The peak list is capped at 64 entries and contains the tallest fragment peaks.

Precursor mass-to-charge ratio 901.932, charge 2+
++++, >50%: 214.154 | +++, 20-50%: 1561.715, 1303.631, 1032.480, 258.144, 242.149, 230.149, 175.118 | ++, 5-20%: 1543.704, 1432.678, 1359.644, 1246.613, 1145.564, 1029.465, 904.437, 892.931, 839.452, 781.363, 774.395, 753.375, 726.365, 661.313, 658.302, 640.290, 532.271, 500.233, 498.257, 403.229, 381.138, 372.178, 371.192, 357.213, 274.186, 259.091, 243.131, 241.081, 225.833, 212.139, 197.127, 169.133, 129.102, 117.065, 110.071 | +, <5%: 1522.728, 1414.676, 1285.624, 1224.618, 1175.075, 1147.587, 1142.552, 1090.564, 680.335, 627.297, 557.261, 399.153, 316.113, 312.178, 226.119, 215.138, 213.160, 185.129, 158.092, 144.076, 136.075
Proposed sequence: [+57.0215]-AIEEGTLEEIEEEVR (prob. 65%)
What each peak is:
158.092	y1-NH3
175.118	y1
197.127	internal-TL-H2O
214.154	a2
215.138	internal-TL
241.081	internal-EE-H2O
242.149	b2
243.131	internal-IE
259.091	internal-EE
274.186	y2
316.113	internal-EEG
371.192	b3
372.178	internal-IEE
403.229	y3
500.233	b4
532.271	y4
557.261	b5
640.290	b6-H2O
658.302	b6
661.313	y5
753.375	b7-H2O
774.395	y6
781.363	y13 2+
892.931	parent-H2O 2+
1029.465	b9
1032.480	y8
1142.552	b10
1145.564	y9
1246.613	y10
1285.624	y11-H2O
1303.631	y11
1414.676	y12-H2O
1432.678	y12
1543.704	y13-H2O
1561.715	y13

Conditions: The sample was sourced from Homo sapiens. The sample: strain: Expi293F; material: purified recombinant PBAF complex bound to acetylated nucleosome; treatment: DSS cross-linking with ADP-BeF3. For digestion, trypsin was used. Which instrument and fragmentation? Q Exactive and HCD.